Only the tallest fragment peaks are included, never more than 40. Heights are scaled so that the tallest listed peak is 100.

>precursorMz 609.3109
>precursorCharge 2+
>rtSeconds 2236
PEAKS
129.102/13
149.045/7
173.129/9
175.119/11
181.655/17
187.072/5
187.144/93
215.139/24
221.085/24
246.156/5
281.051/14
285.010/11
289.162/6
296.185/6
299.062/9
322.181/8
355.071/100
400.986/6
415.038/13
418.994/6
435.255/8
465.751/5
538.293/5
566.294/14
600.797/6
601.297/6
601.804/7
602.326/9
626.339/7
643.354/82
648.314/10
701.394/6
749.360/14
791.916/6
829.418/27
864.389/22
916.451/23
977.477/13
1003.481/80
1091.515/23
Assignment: TLSSGEPSAVGGR
Posterior probability: 99%
Competing matches: none
Modified residues: none | Precursor error: +2.0 ppm | Explained intensity: 50% | Bond coverage: 6 of 12 | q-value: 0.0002 | Protein: Type II NADH:quinone oxidoreductase NdhA (ndhA, P95200) | Protein's organism: Mycobacterium tuberculosis
Annotated peaks: 175.119 [y1], 187.072 [internal-GE], 187.144 [a2], 215.139 [b2], 289.162 [y3], 322.181 [y7(2+)], 600.797 [prec-NH3(2+)], 601.297 [prec-NH3(2+) iso1], 601.804 [prec-NH3(2+) iso2], 643.354 [y7], 829.418 [y9], 916.451 [y10], 1003.481 [y11]
Probably co-isolated: KNIDTGMGVER, charge 2, m/z 610.31; its peaks: 648.314 [y6], 749.360 [y7], 864.389 [y8], 977.477 [y9], 1091.515 [y10]

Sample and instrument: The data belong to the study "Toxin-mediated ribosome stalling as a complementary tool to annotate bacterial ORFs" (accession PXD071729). This sample is of Mycobacterium tuberculosis H37Rv origin. Protein cleavage by trypsin. The spectra were recorded on Orbitrap Eclipse.